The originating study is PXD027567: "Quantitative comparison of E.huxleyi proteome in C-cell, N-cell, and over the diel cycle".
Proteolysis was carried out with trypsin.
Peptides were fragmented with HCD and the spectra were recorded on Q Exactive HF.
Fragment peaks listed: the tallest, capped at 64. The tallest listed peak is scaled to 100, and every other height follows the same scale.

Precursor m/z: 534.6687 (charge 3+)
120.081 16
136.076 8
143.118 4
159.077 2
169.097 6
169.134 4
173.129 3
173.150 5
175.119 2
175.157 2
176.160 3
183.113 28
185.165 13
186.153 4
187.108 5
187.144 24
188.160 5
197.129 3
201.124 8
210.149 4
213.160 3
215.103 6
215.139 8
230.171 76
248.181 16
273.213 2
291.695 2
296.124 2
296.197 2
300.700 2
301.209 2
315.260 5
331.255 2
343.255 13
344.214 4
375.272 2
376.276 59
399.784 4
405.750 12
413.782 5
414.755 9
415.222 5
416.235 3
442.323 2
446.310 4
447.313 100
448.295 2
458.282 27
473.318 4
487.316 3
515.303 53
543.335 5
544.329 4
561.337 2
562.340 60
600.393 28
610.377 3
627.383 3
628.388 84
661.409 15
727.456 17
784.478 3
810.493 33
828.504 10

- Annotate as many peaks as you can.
  y1 = 376.276; y2 = 447.313; y3 = 562.340; y4 = 661.409; b1 = 343.255; b2 = 458.282; b3 = 515.303; b4 = 628.388; b5 = 727.456; b6 = 828.504; y3-H2O = 544.329; b4-H2O = 610.377; b6-H2O = 810.493; a1 = 315.260; a4 = 600.393; VT-CO internal = 173.129; VT-H2O internal = 183.113; IV-CO internal = 185.165; VD-CO internal = 187.108; TL-CO internal = 187.144; TL-H2O internal = 197.129; VT internal = 201.124; IV internal = 213.160; VD internal = 215.103; TL internal = 215.139; whole tag = 230.171

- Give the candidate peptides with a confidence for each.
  {"[TMT6plex]-LDGIVTLVDAK[TMT6plex]": "99%"}

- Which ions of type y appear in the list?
  y1, y2, y3 and y4.

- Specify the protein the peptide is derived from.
  CobW C-terminal domain-containing protein (EMIHUDRAFT_465373, R1BIX8), residues 140 to 150 (other genes whose proteins hold it: 3).